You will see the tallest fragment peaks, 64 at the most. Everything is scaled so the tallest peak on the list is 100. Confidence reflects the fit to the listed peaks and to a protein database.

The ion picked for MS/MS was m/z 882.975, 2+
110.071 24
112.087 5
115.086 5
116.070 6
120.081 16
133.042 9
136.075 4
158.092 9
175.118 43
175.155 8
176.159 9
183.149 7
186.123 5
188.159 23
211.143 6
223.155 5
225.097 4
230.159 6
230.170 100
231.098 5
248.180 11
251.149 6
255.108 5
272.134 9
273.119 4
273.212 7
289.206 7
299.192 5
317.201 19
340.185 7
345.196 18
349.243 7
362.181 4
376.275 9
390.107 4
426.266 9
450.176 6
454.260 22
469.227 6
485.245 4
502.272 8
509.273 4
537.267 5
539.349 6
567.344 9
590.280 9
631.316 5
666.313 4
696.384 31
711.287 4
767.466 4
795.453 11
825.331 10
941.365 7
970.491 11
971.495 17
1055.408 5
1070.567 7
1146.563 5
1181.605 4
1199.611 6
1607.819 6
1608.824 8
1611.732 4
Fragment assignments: y1 +R at 175.118; y4 +NVN at 502.272; y5 +E at 631.316; y8 +PLE at 970.491; b1 +[TMT6plex]-S at 317.201; b2 +H at 454.260; b3 +L at 567.344; b4 +E at 696.384; b5 +V at 795.453; y1-NH3 at 158.092; y2-NH3 at 272.134; y4-NH3 at 485.245; a1 at 289.206; a2 at 426.266; a3 at 539.349; internal-PLE at 340.185; internal-PLEE at 469.227; imm. H at 110.071; imm. R-NH3 at 112.087; cleaved tag at 230.170
Peptide matches: {"[TMT6plex]-SHLEVPLEENVNR": 0.99}
Modifications: a TMT 6/10/11-plex tag on the N-terminus | Molecular formula: C73[13C]4H126N21[15N]O25 | Monoisotopic mass: 1763.9369 Da | Matched intensity: 52% | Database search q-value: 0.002 | Protein match: Coiled-coil domain-containing protein 124 (CCDC124, Q96CT7) | Measured neutral mass: 1763.935 Da

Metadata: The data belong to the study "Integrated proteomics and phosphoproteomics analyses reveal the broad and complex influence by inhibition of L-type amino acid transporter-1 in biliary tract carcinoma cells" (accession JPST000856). The sample was sourced from Homo sapiens. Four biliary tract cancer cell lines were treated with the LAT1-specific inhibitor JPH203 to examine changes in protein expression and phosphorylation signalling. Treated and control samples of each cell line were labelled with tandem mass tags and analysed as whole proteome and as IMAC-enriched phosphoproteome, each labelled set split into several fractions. Conditions of this sample: strain: KKU-100; material: biliary tract cancer cells; extract: whole proteome. Digested with trypsin. The instrument used was Q Exactive.